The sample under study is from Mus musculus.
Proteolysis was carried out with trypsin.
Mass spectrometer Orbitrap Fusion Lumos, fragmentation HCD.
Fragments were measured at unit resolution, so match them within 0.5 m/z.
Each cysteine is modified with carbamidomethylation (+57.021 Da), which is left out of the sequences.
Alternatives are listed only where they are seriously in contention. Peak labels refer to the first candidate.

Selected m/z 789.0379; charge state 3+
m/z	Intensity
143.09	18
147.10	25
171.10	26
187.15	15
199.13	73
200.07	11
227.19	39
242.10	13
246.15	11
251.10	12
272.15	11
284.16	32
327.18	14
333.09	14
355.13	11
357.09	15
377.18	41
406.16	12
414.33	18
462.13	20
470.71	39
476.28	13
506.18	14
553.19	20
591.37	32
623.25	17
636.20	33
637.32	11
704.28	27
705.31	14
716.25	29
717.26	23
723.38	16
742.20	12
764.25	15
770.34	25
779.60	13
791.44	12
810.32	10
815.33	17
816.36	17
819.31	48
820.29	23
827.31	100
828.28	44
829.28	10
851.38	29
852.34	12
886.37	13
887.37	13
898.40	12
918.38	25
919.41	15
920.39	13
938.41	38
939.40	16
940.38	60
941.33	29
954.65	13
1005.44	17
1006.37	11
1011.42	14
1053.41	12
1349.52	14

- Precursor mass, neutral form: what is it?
  2364.092 Da; that is (m/z − 1.00728) times 3.

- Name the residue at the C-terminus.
  Lysine (K)

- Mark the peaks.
  * 147.10 = y1 +K
* 377.18 = y3 +TE
* 476.28 = y4 +V
* 636.20 = y5 +C
* 764.25 = y6 +Q
* 851.38 = y7 +S
* 938.41 = y8 +S
* 1053.41 = y9 +D
* 251.10 = b2 +LH
* 623.25 = b5 +ENE
* 770.34 = b6 +F
* 827.31 = b7 +G
* 414.33 = b7 2+
* 940.38 = b8 +I
* 470.71 = b8 2+
* 1011.42 = b9 +A
* 506.18 = b9 2+
* 704.28 = y13-H2O 2+
* 810.32 = b7-NH3
* 591.37 = b11-H2O 2+
* 637.32 = y5 13C
* 828.28 = b7 13C
* 852.34 = y7 13C
* 939.40 = y8 13C
* 941.33 = b8 13C

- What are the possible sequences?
  LHENEFGIASTLDSSQCVTEK
Match confidence: 99%

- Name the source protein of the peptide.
  Alpha-fetoprotein (Afp, P02772), residues 21 to 41.